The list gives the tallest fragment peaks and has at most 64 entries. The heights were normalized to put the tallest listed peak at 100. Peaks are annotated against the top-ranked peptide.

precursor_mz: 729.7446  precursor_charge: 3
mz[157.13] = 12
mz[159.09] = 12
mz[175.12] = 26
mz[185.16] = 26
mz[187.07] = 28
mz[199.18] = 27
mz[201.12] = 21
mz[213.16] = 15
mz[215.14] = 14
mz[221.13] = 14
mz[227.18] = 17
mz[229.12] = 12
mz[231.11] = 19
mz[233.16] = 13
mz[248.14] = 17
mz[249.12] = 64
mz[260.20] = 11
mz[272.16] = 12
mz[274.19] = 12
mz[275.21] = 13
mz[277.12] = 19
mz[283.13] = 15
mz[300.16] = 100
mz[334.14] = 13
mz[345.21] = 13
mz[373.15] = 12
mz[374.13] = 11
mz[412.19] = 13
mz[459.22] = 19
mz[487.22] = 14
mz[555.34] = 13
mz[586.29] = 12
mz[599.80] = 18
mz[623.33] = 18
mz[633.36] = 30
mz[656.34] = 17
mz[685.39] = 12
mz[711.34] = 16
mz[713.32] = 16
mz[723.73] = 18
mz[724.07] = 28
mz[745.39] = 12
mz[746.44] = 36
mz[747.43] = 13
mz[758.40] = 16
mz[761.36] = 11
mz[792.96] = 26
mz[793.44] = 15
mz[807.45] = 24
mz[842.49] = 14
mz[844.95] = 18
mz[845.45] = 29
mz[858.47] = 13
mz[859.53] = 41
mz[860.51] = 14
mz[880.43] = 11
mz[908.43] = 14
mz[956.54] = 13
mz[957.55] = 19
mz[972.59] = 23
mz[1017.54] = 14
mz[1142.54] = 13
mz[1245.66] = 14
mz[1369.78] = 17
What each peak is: y2 (260.20), y7 (633.36), y8 (746.44), y9 (859.53), y11^2 (555.34), y13 (1369.78), y13^2 (685.39), y15^2 (792.96), y16^2 (842.49), y18^2 (956.54), b3-H2O (373.15), b3-NH3 (374.13), b4-NH3 (487.22), b5-NH3 (586.29), b10-NH3^2 (599.80), b11-NH3^2 (656.34), a2 (248.14), parent-H2O^3 (723.73), parent-NH3^3 (724.07)
Possible identities:
#1 QFDLVSKPYHLLLAAGSSLK, 90%
Modified residues: none
Molecular formula: C102H163N25O28
Monoisotopic mass: 2186.2099 Da
Precursor mass error: +0.9 ppm
Bonds covered: 9 of 19
Observed mass: 2186.212 Da
Stretches of unproven order: Q1-F2, D3-L4, S6-K7, P8-Y9, H10-L11, A14-S18, L19-K20

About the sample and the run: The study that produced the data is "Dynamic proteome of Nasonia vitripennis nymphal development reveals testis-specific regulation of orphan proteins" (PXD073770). This one is from Nasonia vitripennis. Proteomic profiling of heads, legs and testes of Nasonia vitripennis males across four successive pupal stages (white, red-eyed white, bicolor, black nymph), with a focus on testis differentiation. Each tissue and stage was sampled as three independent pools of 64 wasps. Cleavage enzyme: trypsin. The experiment used Q Exactive HF as its mass spectrometer.